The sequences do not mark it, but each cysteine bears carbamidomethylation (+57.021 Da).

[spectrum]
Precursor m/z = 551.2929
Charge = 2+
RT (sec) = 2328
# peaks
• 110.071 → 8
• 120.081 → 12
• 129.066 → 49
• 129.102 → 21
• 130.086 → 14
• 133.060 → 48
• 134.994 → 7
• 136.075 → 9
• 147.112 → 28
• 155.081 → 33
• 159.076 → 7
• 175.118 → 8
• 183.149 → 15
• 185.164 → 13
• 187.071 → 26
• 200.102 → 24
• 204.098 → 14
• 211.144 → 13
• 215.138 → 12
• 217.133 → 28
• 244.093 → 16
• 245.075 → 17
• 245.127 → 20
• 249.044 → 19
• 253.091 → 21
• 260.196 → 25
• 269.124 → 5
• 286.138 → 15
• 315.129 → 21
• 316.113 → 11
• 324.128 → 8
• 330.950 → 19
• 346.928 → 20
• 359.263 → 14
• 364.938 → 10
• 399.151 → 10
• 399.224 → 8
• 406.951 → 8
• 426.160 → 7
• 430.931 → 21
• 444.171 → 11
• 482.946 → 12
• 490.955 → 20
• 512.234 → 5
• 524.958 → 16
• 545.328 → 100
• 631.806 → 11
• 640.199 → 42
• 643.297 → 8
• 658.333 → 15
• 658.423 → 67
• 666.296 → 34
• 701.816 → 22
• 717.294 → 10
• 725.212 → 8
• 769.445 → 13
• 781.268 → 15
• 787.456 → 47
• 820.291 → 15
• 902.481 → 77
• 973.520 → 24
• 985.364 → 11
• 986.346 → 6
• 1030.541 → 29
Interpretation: AGADELGEVIK [0.99]
PTMs: none
Elemental formula: C47H80N12O18
Precursor error: -0.1 ppm
Bonds covered: 9 of 10
Species: Homo sapiens
Peak assignments:
ion	m/z
b2	129.066
y1-H2O	129.102
y1-NH3	130.086
y1	147.112
int. AD-CO	159.076
int. AD	187.071
b3	200.102
int. GAD	244.093
int. DE	245.075
y2	260.196
int. GEV	286.138
b4	315.129
int. ADE	316.113
y3	359.263
int. LGEV	399.224
b5-H2O	426.160
b5	444.171
y5	545.328
y7-H2O	769.445
y7	787.456
y8	902.481
y9	973.520
y10	1030.541

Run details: The sample is from Homo sapiens. Fragmentation mode: HCD.